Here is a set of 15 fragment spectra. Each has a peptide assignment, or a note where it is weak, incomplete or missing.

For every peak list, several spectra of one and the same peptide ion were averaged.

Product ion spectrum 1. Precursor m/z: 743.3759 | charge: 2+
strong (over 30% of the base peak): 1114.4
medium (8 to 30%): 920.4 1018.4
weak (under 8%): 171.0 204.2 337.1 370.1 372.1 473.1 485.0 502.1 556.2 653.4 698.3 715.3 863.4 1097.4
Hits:
* DQKPPGGGAEVFQR 60%
Peak assignments: 1114.4 -> y11; 1018.4 -> b11-H2O; 920.4 -> y9; 863.4 -> y8; 1097.4 -> y11-NH3; 372.1 -> b3

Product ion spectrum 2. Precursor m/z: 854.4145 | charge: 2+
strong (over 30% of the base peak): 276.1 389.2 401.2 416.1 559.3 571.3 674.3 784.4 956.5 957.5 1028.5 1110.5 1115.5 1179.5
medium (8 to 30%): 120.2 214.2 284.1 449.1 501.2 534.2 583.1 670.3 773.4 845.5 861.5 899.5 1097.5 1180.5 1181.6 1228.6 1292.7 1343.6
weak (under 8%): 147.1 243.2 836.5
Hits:
* DNADLATM[Oxidation]SVDGLITR 90%
Peak assignments: 559.3 -> y5; 1179.5 -> y11; 416.1 -> b4; 674.3 -> y6; 276.1 -> y2; 389.2 -> y3; 773.4 -> y7; 1180.5 -> y11 13C; 284.1 -> b3-NH3; 1292.7 -> y12; 583.1 -> b6-NH3; 845.5 -> parent-H2O^2; 501.2 -> a5

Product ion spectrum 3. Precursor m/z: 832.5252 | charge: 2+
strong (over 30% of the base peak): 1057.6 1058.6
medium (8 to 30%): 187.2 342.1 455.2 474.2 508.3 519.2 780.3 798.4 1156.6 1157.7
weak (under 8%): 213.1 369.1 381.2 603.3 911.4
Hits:
* ALPLLVPMLLETLLK 90%
Peak assignments: 1057.6 -> y9; 1156.6 -> y10; 508.3 -> b5; 474.2 -> y4; 603.3 -> y5

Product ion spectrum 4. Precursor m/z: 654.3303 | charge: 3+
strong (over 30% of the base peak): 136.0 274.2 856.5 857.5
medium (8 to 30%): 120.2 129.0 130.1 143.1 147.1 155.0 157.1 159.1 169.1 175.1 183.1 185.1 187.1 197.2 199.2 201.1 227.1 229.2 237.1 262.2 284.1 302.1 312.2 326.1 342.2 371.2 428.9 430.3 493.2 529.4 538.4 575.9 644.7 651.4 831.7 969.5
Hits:
* DWNFTEQALPDDLIKR 90%
Peak assignments: 856.5 -> y7; 274.2 -> a2; 857.5 -> y7 13C; 969.5 -> y8; 302.1 -> b2; 175.1 -> y1; 428.9 -> y7^2; 159.1 -> immonium W; 529.4 -> y4; 284.1 -> b2-H2O; 157.1 -> y1-H2O; 120.2 -> immonium F; 575.9 -> y10-H2O^2

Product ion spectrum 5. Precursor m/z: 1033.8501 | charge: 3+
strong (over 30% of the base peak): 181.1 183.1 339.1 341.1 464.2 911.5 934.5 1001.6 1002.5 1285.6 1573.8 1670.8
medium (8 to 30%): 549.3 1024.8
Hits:
* APTVYPIGPVISFSPPPTNTEHPHEC[Carbamidomethyl]VR 60%
Peak assignments: 911.5 -> b18^2 or y24^3; 934.5 -> y7; 1670.8 -> y14; 1573.8 -> y13

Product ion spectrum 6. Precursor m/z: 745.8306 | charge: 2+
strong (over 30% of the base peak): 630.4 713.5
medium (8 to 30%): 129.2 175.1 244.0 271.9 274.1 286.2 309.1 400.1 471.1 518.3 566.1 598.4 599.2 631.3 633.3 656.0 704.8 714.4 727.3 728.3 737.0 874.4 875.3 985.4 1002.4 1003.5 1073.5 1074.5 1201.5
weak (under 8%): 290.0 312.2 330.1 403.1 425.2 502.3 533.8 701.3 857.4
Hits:
* EC[Carbamidomethyl]QAQQLDDEVR 99%
Peak assignments: 175.1 -> y1; 874.4 -> y7; 400.1 -> b3-H2O; 1073.5 -> y9; 518.3 -> y4; 633.3 -> y5; 737.0 -> parent-H2O^2; 728.3 -> y6-H2O or b6-NH3; 271.9 -> b2-H2O; 985.4 -> y8-NH3; 1002.4 -> y8; 274.1 -> y2; 727.3 -> b6-H2O; 471.1 -> b4-H2O; 1074.5 -> y9 13C; 1003.5 -> y8 13C; 1201.5 -> y10; 875.3 -> y7 13C; 857.4 -> y7-NH3; 290.0 -> b2; 403.1 -> y3

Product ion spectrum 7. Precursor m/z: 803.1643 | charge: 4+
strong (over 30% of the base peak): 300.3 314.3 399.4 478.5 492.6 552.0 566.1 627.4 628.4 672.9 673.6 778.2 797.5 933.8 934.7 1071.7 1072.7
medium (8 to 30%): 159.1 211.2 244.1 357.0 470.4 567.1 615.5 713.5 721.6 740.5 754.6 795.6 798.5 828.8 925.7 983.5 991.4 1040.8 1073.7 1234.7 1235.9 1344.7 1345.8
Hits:
* ARDFHIGWFVDPLINGHYPQIMQDLVK 90%
Peak assignments: 1071.7 -> y9; 627.4 -> b5; 933.8 -> y16^2; 492.6 -> b8^2; 566.1 -> b9^2; 399.4 -> b7^2; 1072.7 -> y9 13C; 672.9 -> b11^2; 314.3 -> b5^2; 797.5 -> b7; 628.4 -> b5 13C; 778.2 -> b13^2; 159.1 -> immonium W; 991.4 -> y17^2; 740.5 -> b6; 615.5 -> b10^2; 1235.9 -> y21^2; 1344.7 -> b11; 1234.7 -> y10; 1345.8 -> b11 13C; 798.5 -> b7 13C; 211.2 -> b2-NH3; 1040.8 -> y18^2; 983.5 -> b8; 721.6 -> b12^2; 828.8 -> y14^2

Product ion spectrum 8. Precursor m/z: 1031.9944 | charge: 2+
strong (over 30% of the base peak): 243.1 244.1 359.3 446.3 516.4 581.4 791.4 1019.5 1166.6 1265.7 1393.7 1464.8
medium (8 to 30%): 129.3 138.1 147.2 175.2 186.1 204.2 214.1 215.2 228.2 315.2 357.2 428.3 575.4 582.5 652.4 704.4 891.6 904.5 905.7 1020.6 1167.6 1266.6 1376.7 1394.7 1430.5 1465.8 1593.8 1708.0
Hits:
* ELLNEAQVFDLSEESPDK 99%
Peak assignments: 1166.6 -> y10; 1265.7 -> y11; 1464.8 -> y13; 446.3 -> y4; 791.4 -> y7; 359.3 -> y3; 1019.5 -> y9; 243.1 -> b2; 1393.7 -> y12; 581.4 -> b5-H2O; 215.2 -> a2; 1167.6 -> y10 13C; 1376.7 -> y12-NH3; 904.5 -> y8; 1465.8 -> y13 13C; 575.4 -> y5; 129.3 -> y1-H2O; 1266.6 -> y11 13C; 704.4 -> y6; 905.7 -> y8 13C; 1020.6 -> y9 13C; 1708.0 -> y15; 1394.7 -> y12 13C; 147.2 -> y1; 652.4 -> b6-H2O; 1593.8 -> y14; 428.3 -> y4-H2O

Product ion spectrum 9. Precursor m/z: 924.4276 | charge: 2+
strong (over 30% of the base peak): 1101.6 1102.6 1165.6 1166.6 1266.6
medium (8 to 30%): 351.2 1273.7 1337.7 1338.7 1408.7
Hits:
* EAAPAAATPDM[Oxidation]YAADPAAK 60%
Peak assignments: 1165.6 -> y11; 1166.6 -> y11 13C; 1266.6 -> y12; 1337.7 -> y13; 1338.7 -> y13 13C; 351.2 -> b4-H2O; 1408.7 -> y14

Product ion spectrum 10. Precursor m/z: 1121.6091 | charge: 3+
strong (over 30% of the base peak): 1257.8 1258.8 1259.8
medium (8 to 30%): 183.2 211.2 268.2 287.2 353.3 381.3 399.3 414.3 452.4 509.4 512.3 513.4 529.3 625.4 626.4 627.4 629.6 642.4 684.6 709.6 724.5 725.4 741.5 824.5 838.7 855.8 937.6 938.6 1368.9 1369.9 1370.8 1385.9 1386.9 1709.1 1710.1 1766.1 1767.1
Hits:
* DNGLEIVTINPAM[Oxidation]VIGPLLQPTLN[Deamidated]TSAEAILK 60%
* DNGLEIVTINPAM[Oxidation]VIGPLLQ[Deamidated]PTLNTSAEAILK 20%
* DNGLEIVTIN[Deamidated]PAM[Oxidation]VIGPLLQPTLNTSAEAILK 10%
Peak assignments (best match): 1258.8 -> y12; 1259.8 -> y12 13C; 512.3 -> b5-NH3; 1369.9 -> y13-NH3; 1368.9 -> y13-H2O; 1386.9 -> y13; 626.4 -> y6-H2O; 937.6 -> b9-H2O; 529.3 -> b5; 625.4 -> b6-NH3; 287.2 -> b3; 1710.1 -> y16; 824.5 -> b8-H2O; 642.4 -> b6; 1370.8 -> y13-NH3 13C; 855.8 -> y16^2; 741.5 -> b7; 724.5 -> b7-NH3

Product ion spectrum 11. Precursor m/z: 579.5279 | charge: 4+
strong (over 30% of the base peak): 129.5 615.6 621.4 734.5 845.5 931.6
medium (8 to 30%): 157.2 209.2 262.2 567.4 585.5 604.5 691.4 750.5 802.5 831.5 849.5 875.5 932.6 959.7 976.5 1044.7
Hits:
* AALPTPQHAEADHTEAAVDENK 60%
Peak assignments: 931.6 -> y17^2; 621.4 -> y17^3; 750.5 -> y14^2; 976.5 -> y9; 875.5 -> y8; 604.5 -> y5

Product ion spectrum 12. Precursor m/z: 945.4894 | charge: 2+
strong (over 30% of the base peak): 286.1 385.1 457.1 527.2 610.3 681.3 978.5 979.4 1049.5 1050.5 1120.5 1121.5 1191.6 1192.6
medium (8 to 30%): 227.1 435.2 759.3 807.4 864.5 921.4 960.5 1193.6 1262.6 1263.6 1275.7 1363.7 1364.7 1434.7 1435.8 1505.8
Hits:
* [Acetyl]-ATAVAATAAAAGGSNVEFIR 99%
Peak assignments: 385.1 -> b4; 978.5 -> y9; 286.1 -> b3; 681.3 -> b8-H2O; 1191.6 -> y12; 1049.5 -> y10; 527.2 -> b6; 979.4 -> y9 13C; 1192.6 -> y12 13C; 610.3 -> b7-H2O; 1120.5 -> y11; 1050.5 -> y10 13C; 1121.5 -> y11 13C; 921.4 -> y8; 435.2 -> y3; 1262.6 -> y13; 1263.6 -> y13 13C; 864.5 -> y7; 1364.7 -> y14 13C; 1363.7 -> y14; 960.5 -> y9-H2O; 1505.8 -> y16; 1434.7 -> y15; 759.3 -> y6-H2O

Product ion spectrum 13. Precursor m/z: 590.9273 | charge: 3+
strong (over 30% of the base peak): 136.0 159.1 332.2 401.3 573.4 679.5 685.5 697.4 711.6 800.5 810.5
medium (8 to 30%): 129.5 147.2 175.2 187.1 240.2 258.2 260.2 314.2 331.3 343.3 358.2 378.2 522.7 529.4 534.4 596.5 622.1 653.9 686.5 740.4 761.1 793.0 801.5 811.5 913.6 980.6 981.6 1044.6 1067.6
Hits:
* DAYDDM[Oxidation]MLDGVKPER 98%
Peak assignments: 136.0 -> immonium Y; 401.3 -> y3; 685.5 -> y6; 159.1 -> a2; 800.5 -> y7; 711.6 -> y12^2; 332.2 -> b3-H2O; 175.2 -> y1; 913.6 -> y8; 529.4 -> y4; 622.1 -> b11^2; 653.9 -> y11^2; 793.0 -> y13^2; 596.5 -> y10^2; 187.1 -> b2; 686.5 -> y6 13C; 801.5 -> y7 13C; 1044.6 -> y9; 522.7 -> y9^2

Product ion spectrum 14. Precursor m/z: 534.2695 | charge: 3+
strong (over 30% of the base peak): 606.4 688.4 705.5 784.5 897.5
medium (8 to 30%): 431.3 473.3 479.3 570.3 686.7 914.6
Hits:
* AHEYWPIVMDIAR 90%
Peak assignments: 897.5 -> b7; 784.5 -> b6; 914.6 -> y8; 473.3 -> a4

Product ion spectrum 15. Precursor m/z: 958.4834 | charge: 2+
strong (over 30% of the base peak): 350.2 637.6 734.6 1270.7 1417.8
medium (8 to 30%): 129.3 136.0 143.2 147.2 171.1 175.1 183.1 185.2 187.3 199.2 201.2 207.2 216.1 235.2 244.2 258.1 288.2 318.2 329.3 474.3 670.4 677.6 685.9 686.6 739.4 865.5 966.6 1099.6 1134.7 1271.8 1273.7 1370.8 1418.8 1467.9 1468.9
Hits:
* AVTNLFGNSC[Carbamidomethyl]LHQWLR 99%
Peak assignments: 1417.8 -> y11; 1270.7 -> y10; 1418.8 -> y11 13C; 175.1 -> y1; 171.1 -> b2; 244.2 -> a3; 739.4 -> y5; 1271.8 -> y10 13C; 1099.6 -> y8; 143.2 -> a2; 288.2 -> y2; 474.3 -> y3

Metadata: Source organism: Zea mays. Peptides were fragmented with HCD. Fragment masses are of low resolution, good to about 0.5 m/z.